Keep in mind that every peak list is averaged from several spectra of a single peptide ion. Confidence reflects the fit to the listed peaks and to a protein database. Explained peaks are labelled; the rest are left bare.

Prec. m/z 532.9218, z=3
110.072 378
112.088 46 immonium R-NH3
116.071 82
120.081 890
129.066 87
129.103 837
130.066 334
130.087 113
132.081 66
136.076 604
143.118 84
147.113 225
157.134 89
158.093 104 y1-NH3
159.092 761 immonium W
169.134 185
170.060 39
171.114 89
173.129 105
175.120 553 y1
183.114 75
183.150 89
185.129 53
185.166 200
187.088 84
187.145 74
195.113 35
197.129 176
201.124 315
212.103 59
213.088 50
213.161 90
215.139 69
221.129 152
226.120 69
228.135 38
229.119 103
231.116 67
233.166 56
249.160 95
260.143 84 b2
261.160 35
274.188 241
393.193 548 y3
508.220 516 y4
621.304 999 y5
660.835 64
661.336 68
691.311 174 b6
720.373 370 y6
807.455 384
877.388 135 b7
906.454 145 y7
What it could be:
#1 MKSDTQWVIDSMR (almost certain)
Calculated monoisotopic mass: 1595.7436 Da | Protein's organism: Escherichia coli

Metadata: Sample origin: Escherichia coli. For these spectra the fragmentation method was HCD.